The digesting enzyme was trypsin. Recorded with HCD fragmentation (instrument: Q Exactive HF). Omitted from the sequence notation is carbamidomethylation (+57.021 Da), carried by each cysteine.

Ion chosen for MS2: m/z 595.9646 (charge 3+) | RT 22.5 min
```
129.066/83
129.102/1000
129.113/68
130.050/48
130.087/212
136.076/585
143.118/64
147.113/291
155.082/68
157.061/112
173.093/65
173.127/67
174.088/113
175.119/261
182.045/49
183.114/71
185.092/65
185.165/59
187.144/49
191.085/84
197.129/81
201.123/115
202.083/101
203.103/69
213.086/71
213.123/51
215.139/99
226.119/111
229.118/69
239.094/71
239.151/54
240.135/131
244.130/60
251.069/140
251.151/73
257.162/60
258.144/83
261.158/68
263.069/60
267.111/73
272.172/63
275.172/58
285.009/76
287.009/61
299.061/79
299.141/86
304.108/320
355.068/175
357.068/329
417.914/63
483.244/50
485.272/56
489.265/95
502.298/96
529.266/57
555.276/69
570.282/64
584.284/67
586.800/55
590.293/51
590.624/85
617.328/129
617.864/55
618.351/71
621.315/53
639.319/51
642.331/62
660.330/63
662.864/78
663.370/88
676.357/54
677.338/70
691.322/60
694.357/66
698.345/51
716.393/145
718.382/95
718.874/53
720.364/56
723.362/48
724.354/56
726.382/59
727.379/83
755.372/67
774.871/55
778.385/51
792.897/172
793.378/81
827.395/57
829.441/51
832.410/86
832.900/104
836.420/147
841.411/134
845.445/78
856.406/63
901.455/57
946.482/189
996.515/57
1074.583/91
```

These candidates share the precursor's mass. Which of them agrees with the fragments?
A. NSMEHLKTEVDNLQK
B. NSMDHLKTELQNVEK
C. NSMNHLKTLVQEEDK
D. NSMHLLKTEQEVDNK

Option A.

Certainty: secure
Ions assigned:
129.102	y1-H2O
130.087	y1-NH3
147.113	y1
174.088	a2
202.083	b2
257.162	y2-H2O
258.144	y2-NH3
275.172	y2
485.272	y4-NH3
502.298	y4
590.293	parent-NH3^3+
590.624	parent-NH3^3+ iso1
617.328	y5
662.864	y11^2+
663.370	y11^2+ iso1
716.393	y6
718.382	y12-H2O^2+
718.874	y12-NH3^2+
727.379	y12^2+
792.897	y13^2+
836.420	y14^2+
845.445	y7
946.482	y8
1074.583	y9